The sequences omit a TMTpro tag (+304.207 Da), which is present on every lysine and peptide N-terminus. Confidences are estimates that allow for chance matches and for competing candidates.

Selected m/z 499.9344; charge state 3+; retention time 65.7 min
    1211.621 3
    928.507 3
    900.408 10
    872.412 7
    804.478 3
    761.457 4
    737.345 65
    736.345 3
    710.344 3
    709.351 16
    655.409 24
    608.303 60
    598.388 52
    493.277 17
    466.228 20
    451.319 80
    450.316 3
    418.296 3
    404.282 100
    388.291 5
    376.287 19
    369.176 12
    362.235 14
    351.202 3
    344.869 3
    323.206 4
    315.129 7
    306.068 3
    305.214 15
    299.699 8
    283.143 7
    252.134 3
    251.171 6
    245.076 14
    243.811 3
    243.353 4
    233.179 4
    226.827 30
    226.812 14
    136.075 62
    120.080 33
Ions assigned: [(451.319, "y1 +K"), (598.388, "y2 +F"), (299.699, "y2^2"), (761.457, "y3 +Y"), (362.235, "b1 +G"), (493.277, "b2 +M"), (608.303, "b3 +D"), (737.345, "b4 +E"), (900.408, "b5 +Y"), (709.351, "a4"), (872.412, "a5"), (245.076, "internal DE"), (120.080, "imm(F)"), (136.075, "imm(Y)"), (305.214, "intact tag")]
Interpretation: GMDEYFK 99%
Modifications: only the fixed ones; Molecular formula: C56[13C]14H106N10[15N]4O19S; Calculated monoisotopic mass: 1496.7830 Da; Error: -1.1 ppm; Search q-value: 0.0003; Organism: Bdellovibrio bacteriovorus

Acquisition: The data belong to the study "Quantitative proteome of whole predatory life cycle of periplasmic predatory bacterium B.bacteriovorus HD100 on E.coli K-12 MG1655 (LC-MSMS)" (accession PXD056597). This sample is of Bdellovibrio bacteriovorus HD100 origin. Conditions of this sample: strain: HD100 and K-12 MG1655; material: cell pellet; genotype: wild type; medium: Ca/HEPES buffer. The proteins had been digested by trypsin. Instrument used: Orbitrap Fusion Lumos.